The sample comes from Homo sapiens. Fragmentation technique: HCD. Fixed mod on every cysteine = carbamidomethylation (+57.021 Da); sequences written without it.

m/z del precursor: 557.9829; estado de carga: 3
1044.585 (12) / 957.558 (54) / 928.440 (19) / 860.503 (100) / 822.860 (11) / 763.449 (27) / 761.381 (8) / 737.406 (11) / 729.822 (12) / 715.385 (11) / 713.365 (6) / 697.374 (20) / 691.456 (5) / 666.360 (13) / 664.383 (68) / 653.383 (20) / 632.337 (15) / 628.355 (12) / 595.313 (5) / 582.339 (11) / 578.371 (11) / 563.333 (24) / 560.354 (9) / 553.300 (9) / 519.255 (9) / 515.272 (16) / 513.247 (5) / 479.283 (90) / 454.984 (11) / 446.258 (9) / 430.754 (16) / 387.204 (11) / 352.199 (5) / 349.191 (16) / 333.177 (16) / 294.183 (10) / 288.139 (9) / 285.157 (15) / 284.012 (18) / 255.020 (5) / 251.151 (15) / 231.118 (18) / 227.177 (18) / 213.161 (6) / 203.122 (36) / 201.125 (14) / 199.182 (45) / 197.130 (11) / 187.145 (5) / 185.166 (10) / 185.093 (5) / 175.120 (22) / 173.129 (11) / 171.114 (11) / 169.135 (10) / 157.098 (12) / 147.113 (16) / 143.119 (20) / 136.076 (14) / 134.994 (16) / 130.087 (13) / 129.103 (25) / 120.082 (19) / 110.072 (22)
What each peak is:
y1 +R 175.120
y4 +FQL 563.333
y5 +T 664.383
y6 +V 763.449
y7 +P 860.503
y7++ 430.754
y8 +P 957.558
y8++ 479.283
y9 +S 1044.585
b2 +MV 231.118
b3 +G 288.139
b4 +V 387.204
b5 +Q 515.272
b6 +L 628.355
b7 +S 715.385
b7-H2O 697.374
a2 203.122
VG-CO internal 129.103
VG internal 157.098
PV-CO internal 169.135
LS-CO internal 173.129
SP internal 185.093
PV internal 197.130
LS internal 201.125
GVQ internal 285.157
PPV internal 294.183
imm F 120.082
Top hit: MVGVQLSPPVTFQLR
Estimated confidence: 99%
Molecular formula: C76H126N20O20S | Theoretical neutral mass: 1670.9178 Da | Precursor mass error: +5.4 ppm | Explained intensity: 59% | Bond coverage: 11 of 14 | Neutral mass: 1670.927 Da | Order not shown by the fragments: M1-V2, F12-L14